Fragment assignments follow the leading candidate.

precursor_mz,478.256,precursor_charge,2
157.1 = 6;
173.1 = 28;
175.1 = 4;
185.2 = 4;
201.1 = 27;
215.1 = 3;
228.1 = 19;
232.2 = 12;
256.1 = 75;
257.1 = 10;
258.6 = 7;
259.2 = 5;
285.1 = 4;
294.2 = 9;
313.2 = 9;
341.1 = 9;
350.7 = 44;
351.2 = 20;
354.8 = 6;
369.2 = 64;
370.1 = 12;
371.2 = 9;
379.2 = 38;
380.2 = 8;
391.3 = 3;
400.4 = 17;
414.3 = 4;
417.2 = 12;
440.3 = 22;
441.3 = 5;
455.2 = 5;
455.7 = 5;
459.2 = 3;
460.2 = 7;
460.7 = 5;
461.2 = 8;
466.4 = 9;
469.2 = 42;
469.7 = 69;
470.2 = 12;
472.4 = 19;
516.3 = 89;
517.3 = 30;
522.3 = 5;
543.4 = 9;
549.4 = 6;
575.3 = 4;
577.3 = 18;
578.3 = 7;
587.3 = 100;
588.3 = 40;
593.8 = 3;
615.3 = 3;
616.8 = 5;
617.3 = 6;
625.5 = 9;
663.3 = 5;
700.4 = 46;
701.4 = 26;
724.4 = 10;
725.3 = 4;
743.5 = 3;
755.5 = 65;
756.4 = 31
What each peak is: 175.1: y1 | 232.2: y2 | 379.2: y3 | 516.3: y4 | 258.6: y4 2+ | 587.3: y5 | 294.2: y5 2+ | 700.4: y6 | 350.7: y6 2+ | 400.4: y7 2+ | 256.1: b2 | 369.2: b3 | 440.3: b4 | 577.3: b5 | 724.4: b6 | 215.1: y2-NH3 | 351.2: b3-H2O | 228.1: a2 | 549.4: a5 | 469.7: precursor-H2O 2+ | 370.1: b3 M+1 | 380.2: y3 M+1 | 441.3: b4 M+1 | 517.3: y4 M+1 | 578.3: b5 M+1 | 588.3: y5 M+1 | 701.4: y6 M+1 | 725.3: b6 M+1
Sequence: [Formyl]-QVLAHFGR (90%)
Modifications: formylation on the N-terminus
Elemental formula: C43H66N14O11
Calculated mass: 954.5035 Da
Share of listed intensity explained: 67%
Bond coverage: 7 of 7
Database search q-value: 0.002
Protein match: Uncharacterized protein (AB1Y20_017598, A0AB34JKP4)
Position in protein: 200-207
Neutral mass: 954.497 Da
Order not fixed by the main ion series: none

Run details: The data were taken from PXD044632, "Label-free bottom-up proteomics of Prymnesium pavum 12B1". Source organism: Prymnesium parvum. The protease here was trypsin. The instrument was Orbitrap Fusion, and the fragmentation method was CID. Fragment masses are of low resolution, good to about 0.5 m/z.